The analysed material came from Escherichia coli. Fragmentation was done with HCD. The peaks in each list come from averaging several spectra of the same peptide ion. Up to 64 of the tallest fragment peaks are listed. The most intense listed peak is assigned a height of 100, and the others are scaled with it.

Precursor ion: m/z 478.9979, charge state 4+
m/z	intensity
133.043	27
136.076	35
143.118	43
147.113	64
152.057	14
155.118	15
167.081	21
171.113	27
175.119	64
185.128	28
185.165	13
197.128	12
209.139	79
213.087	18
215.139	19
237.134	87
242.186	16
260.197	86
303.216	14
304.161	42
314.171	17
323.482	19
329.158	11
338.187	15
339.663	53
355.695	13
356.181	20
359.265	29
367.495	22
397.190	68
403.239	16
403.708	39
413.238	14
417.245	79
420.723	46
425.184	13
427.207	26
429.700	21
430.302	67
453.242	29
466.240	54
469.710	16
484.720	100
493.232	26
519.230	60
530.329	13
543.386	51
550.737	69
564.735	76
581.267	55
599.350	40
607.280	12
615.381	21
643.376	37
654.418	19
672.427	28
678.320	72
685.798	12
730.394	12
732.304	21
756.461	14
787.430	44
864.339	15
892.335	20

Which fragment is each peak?
147.113 [y1 +K] | 260.197 [y2 +L] | 359.265 [y3 +V] | 430.302 [y4 +A] | 543.386 [y5 +I] | 672.427 [y6 +E] | 237.134 [b2 +HV] | 427.207 [b7(2+)] | 484.720 [b8(2+) +D] | 323.482 [b8(3+)] | 564.735 [b9(2+) +C(cam)] | 685.798 [b11(2+) +LE] | 242.186 [y2-18] | 654.418 [y6-18] | 356.181 [b3-18] | 209.139 [a2] | 314.171 [int EIA] | 413.238 [int EIAV] | 133.043 [imm. C(cam)]

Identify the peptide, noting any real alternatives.
HVHINHDDC(cam)LEIAVLK
Match confidence: 0.99
Other contenders: -

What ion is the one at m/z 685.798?
The ion at m/z 685.798 is b11(2+), corresponding to the first 11 residues (HVHINHDDCLE), charge 2+.

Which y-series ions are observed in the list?
y1, y2, y3, y4, y5 and y6.